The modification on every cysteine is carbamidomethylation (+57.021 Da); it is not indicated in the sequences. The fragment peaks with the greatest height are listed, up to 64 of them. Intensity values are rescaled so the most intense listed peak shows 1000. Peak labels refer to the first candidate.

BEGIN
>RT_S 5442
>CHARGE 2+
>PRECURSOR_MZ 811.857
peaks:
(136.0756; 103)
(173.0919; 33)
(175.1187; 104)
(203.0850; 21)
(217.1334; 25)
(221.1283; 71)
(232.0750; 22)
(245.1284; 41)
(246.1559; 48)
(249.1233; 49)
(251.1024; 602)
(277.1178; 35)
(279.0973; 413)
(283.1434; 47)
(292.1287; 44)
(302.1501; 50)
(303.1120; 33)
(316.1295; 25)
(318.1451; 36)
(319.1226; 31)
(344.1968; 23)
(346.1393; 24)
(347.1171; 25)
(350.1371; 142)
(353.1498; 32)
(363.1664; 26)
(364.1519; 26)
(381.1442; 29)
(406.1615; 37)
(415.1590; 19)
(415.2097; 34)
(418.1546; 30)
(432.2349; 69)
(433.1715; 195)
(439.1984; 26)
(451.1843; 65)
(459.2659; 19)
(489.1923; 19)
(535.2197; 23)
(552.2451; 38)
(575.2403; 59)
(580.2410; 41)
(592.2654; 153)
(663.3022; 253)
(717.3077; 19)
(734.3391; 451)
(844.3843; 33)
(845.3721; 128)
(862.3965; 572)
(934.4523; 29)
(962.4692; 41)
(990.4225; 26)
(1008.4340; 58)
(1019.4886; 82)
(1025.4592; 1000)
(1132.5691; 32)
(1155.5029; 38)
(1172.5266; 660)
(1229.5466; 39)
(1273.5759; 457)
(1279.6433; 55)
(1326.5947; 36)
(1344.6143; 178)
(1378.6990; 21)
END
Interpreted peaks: 175.1187: y1+; 246.1559: y2+; 432.2349: y3+; 592.2654: y4+; 663.3022: y5+; 734.3391: y6+; 862.3965: y7+; 1025.4592: y8+; 1172.5266: y9+; 1273.5759: y10+; 1344.6143: y11+; 279.0973: b2+; 350.1371: b3+; 451.1843: b4+; 415.2097: y3-NH3+; 575.2403: y4-NH3+; 717.3077: y6-NH3+; 845.3721: y7-NH3+; 1008.4340: y8-NH3+; 1155.5029: y9-NH3+; 1326.5947: y11-H2O+; 433.1715: b4-H2O+; 580.2410: b5-H2O+; 251.1024: a2+; 173.0919: int AT; 221.1283: int TF-CO; 232.0750: int AC; 249.1233: int TF; 292.1287: int YQ; 303.1120: int AAC; 319.1226: int CW-CO; 347.1171: int CW; 363.1664: int YQA; 418.1546: int ACW; 439.1984: int FYQ; 489.1923: int AACW; 136.0756: imm Y
Candidates, best first:
- DYATFYQAACWAR (prob. 99%)
PTMs: only the fixed ones | Intensity explained: 87% | Neutral mass: 1621.699 Da | Stretches of unproven order: D1-Y2

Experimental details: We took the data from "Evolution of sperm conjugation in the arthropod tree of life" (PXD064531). Sample details: organism: Cuerna striata; material: spermatostyles (pooled from several males); extract: SDS-PAGE gel slice, in-gel tryptic digest; fraction: gel slice 2. Proteins were cut into peptides with trypsin. Mass spectrometer used: Orbitrap Fusion Lumos.